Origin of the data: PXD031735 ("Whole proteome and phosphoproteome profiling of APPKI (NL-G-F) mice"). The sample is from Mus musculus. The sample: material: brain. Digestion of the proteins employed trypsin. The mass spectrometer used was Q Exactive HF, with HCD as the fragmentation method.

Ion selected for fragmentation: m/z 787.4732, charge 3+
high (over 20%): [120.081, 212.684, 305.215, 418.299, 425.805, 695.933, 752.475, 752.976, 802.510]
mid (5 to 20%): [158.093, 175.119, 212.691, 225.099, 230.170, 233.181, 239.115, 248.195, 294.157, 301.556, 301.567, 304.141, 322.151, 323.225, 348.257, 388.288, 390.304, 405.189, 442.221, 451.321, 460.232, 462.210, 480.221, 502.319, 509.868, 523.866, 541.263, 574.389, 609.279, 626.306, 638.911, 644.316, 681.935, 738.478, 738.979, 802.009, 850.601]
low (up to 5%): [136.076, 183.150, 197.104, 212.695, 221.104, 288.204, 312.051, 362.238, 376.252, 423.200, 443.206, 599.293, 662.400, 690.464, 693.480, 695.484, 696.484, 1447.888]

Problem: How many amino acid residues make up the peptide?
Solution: Residues: 16.

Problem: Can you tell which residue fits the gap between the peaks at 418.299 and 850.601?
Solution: It works out to 432.302, which fits lysine (K) with a TMTpro tag (residue mass 432.302).

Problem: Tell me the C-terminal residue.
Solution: Phenylalanine, symbol F.

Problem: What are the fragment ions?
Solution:
418.299,b1
850.601,b2
425.805,b2^2
523.866,b4^2
574.389,b5^2
638.911,b6^2
695.933,b7^2
752.475,b8^2
802.009,b9^2
443.206,y4-H2O
390.304,a1
304.141,int PSH-H2O
322.151,int PSH
423.200,int PSHT
480.221,int PSHTG
541.263,int PVTEN
120.081,immonium F
305.215,whole tag
752.976,b8^2+i
802.510,b9^2+i

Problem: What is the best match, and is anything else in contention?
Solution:
  (+304.21)-IK(+304.21)PVTENLVLPSHTGF - 90%

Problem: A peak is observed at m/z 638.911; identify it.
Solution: m/z 638.911 is b6^2: the first 6 residues (IKPVTE), charge 2+.

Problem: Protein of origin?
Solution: Transcriptional regulator ATRX (Atrx, Q61687), residues 1205 to 1220.

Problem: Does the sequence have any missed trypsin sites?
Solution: No, none.